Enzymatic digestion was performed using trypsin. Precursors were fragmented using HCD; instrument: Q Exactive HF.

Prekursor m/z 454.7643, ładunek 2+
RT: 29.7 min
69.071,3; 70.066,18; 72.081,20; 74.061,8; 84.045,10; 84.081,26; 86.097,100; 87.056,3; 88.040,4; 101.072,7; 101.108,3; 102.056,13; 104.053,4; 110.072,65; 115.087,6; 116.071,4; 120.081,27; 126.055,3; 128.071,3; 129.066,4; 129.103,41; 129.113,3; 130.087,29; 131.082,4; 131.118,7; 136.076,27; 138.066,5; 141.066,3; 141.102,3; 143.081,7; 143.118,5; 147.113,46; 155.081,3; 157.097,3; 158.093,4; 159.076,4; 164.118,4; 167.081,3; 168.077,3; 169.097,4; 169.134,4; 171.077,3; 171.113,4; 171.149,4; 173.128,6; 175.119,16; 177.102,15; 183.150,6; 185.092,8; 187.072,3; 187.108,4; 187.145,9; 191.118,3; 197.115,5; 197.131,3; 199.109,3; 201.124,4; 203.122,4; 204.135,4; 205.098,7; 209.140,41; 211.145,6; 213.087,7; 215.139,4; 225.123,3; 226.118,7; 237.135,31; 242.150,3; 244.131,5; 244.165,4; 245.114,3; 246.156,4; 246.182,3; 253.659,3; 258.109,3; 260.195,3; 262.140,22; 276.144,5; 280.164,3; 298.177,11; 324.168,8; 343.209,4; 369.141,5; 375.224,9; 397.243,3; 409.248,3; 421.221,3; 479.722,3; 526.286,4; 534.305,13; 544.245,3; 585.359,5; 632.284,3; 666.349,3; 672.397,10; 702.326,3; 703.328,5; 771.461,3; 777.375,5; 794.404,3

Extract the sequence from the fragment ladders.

The uncharged mass of the precursor at m/z 454.7643 (2+) is 907.514 Da.

y ions read from the C-terminal end; the starting point is water plus a proton (19.018):
y1 147.113: +128.095 = K
y2 262.140: +115.027 = D
y3 375.224: +113.084 = L/I
y5 585.359: +210.135 = maybe L/I + P; order not shown
y6 672.397: +87.038 = S
y7 771.461: +99.064 = V
MH+ exceeds the last y ion by 137.06, corresponding to H

Reading the b ions from the N-terminus, with a proton (1.007) as the start:
b2 237.135: +236.128 = maybe H + V; order not shown
b3 324.168: +87.033 = S
b4 421.221: +97.053 = P
b5 534.305: +113.084 = L/I
End of the b ladder to MH+ - H2O: 356.21 = a gap, not read here

Match = HVSPIIDK, mass (calc.) = 907.513 Da. The ladders do not distinguish L from I.

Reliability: 99%
Assigned peaks: 70.066 (imm. P) | 72.081 (imm. V) | 84.081 (imm. K-NH3) | 86.097 (imm. L/I) | 88.040 (imm. D) | 101.108 (imm. K) | 110.072 (imm. H) | 129.103 (y1-H2O+) | 130.087 (y1-NH3+) | 147.113 (y1+) | 157.097 (int SP-CO) | 167.081 (int SP-H2O) | 169.097 (int VS-H2O) | 183.150 (int PI-CO) | 185.092 (int SP) | 187.108 (int VS) | 209.140 (a2+) | 211.145 (int PI) | 237.135 (b2+) | 244.131 (y2-H2O+) | 245.114 (y2-NH3+) | 262.140 (y2+) | 280.164 (int SPI-H2O) | 298.177 (int SPI) | 324.168 (b3+) | 375.224 (y3+) | 397.243 (int VSPI) | 421.221 (b4+) | 534.305 (b5+) | 585.359 (y5+) | 672.397 (y6+) | 771.461 (y7+)